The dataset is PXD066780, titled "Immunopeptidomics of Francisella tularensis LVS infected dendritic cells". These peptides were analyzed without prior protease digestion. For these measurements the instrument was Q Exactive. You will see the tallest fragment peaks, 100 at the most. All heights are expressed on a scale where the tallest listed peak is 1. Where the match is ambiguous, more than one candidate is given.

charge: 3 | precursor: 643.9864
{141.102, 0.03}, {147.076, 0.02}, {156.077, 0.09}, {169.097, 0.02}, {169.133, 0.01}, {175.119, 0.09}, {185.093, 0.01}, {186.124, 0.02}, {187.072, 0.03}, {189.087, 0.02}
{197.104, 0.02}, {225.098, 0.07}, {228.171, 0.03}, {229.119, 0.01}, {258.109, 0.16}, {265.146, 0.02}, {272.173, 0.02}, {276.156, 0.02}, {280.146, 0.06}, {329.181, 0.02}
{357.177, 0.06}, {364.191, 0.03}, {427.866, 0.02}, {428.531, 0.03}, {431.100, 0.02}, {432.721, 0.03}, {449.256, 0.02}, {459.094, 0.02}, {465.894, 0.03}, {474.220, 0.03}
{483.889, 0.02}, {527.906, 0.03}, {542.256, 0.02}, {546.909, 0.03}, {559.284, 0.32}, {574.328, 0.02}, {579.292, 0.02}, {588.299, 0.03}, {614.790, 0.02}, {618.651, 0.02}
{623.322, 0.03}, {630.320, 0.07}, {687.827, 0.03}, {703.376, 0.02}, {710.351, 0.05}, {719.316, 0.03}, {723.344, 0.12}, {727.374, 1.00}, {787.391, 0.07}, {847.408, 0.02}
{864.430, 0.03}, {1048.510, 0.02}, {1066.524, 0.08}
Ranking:
* AGEVKAFFESHPAPSAER	0.99
Monoisotopic mass: 1928.9381 Da; Error: -0.4 ppm; Matched intensity: 80%; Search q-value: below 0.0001; Protein match: Puromycin-sensitive aminopeptidase (Npepps, Q11011); Species: Mus musculus; Stretches of unproven order: A1-E3, F8-S10, P14-E17
Explained peaks: y_7 727.374, y_5 559.284, b_3 258.109, y_13²⁺ 723.344, y_1 175.119, b_10 1066.524, y_14²⁺ 787.391, int. SH 225.098, y_6 630.320, y_5²⁺ 280.146, b_4 357.177, y_7-NH3 710.351, y_12²⁺ 687.827, y_8 864.430, int. PA-CO 141.102, int. GE 187.072, y_7²⁺ 364.191, int. VK 228.171, y_8²⁺ 432.721, int. SH-CO 197.104, b_7 703.376, y_8-NH3 847.408, y_5-NH3 542.256, int. PA 169.097, b_10-H2O 1048.510, a_4 329.181, int. EV 229.119, int. PS 185.093